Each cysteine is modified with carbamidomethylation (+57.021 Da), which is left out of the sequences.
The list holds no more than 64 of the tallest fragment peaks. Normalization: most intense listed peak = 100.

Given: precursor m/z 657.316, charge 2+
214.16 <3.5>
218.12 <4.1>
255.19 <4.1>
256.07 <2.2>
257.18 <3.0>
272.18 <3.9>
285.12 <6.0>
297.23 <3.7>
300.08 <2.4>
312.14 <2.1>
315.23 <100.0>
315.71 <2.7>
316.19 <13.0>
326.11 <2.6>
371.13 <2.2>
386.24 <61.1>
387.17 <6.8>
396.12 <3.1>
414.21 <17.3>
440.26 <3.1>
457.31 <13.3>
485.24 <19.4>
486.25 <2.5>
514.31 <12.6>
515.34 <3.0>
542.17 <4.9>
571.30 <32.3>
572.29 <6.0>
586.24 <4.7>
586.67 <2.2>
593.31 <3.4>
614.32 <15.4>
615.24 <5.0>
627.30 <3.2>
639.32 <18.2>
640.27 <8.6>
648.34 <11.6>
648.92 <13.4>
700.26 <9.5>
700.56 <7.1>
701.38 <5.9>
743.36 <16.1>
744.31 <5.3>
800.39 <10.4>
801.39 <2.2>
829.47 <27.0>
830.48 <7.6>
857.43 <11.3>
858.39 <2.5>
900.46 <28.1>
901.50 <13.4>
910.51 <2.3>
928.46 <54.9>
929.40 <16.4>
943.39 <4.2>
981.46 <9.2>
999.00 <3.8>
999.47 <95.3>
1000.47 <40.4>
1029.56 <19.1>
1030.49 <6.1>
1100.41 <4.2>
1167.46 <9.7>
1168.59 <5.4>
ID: AAAAEAEEGGAAPAK, probability 99%
Modified residues: none
Chemical formula: C54H88N16O22
Intensity explained: 86%
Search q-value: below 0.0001
Organism: Prymnesium parvum
Order taken from the database: none
Fragment assignments: 214.16 b3, 218.12 y2, 257.18 a4, 285.12 b4, 297.23 y3-H2O, 315.23 y3, 386.24 y4, 387.17 y4 13C, 396.12 b5-H2O, 414.21 b5, 440.26 y5-NH3, 457.31 y5, 485.24 b6, 486.25 b6 13C, 514.31 y6, 571.30 y7, 572.29 y7 13C, 614.32 b7, 615.24 b7 13C, 648.34 p-H2O^2, 700.26 y8, 743.36 b8, 744.31 b8 13C, 800.39 b9, 801.39 b9 13C, 829.47 y9, 830.48 y9 13C, 857.43 b10, 858.39 b10 13C, 900.46 y10, 901.50 y10 13C, 910.51 b11-H2O, 928.46 b11, 929.40 b11 13C, 981.46 b12-H2O, 999.47 b12, 1000.47 b12 13C, 1029.56 y11, 1030.49 y11 13C, 1167.46 b14, 1168.59 b14 13C

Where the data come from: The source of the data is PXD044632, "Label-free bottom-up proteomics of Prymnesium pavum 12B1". The biological source of the sample is Prymnesium parvum. Experimental condition: strain: 12B1; material: lyophilized cell pellet; extract: tryptic peptides (urea/SDS lysate). Digestion: trypsin. Data were collected with CID fragmentation on Orbitrap Fusion. MS2 resolution: low (0.5 m/z tolerance).